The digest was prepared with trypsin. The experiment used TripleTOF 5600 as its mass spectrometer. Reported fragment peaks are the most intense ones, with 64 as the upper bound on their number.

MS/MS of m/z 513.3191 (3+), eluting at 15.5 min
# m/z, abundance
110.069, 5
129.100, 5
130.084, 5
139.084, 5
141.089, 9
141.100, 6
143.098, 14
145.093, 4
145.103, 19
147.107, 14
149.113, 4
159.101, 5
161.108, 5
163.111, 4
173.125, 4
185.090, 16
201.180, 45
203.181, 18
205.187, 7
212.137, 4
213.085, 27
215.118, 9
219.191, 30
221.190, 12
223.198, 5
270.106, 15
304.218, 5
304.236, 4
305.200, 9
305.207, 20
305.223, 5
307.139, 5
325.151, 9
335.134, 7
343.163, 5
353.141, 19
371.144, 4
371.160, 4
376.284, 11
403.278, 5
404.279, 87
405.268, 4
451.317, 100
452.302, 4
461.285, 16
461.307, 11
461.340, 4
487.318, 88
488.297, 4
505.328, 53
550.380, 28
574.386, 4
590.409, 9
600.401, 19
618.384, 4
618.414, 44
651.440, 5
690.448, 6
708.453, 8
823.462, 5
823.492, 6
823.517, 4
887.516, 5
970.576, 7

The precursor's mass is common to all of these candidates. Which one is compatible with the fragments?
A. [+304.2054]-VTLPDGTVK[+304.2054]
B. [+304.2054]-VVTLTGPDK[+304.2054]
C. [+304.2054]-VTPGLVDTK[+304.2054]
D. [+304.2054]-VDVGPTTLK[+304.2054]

Best fit: A
b and y ions matched: 9 for A, 2 for B, 3 for C and 3 for D.

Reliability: confident, 99%
Peak labels:
185.090  int PD-CO
213.085  int PD
270.106  int PDG
376.284  a1
404.279  b1
451.317  y1
487.318  b2-H2O
505.328  b2
550.380  y2
590.409  a3
600.401  b3-H2O
618.414  b3
651.440  y3
690.448  y4-H2O
708.453  y4
823.492  y5
887.516  b6